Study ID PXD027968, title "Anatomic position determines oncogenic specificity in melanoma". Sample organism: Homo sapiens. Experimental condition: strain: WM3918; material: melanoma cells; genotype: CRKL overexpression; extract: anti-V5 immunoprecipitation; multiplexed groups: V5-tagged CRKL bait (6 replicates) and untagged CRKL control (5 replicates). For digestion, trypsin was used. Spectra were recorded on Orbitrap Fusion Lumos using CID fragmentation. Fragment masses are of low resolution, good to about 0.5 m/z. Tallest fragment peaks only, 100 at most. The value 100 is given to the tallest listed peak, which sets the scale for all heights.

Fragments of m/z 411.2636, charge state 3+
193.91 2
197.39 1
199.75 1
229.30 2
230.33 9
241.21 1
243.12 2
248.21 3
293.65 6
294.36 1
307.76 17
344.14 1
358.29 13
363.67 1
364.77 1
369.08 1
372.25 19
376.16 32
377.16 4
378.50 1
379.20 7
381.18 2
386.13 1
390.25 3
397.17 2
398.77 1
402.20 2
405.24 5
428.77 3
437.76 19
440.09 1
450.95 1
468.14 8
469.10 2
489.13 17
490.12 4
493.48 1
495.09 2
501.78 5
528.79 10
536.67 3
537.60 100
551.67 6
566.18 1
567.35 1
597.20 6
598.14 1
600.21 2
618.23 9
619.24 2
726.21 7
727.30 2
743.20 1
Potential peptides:
1. [TMT6plex]-QAVTNLK[TMT6plex]	uncertain
Neutral mass: 1230.769 Da
Peak labels: y1 at 376.16 | y2 at 489.13 | y5²⁺ at 402.20 | y6²⁺ at 437.76 | b5²⁺ at 372.25 | b1 or y1-H2O at 358.29 | y1 13C at 377.16 | y2 13C at 490.12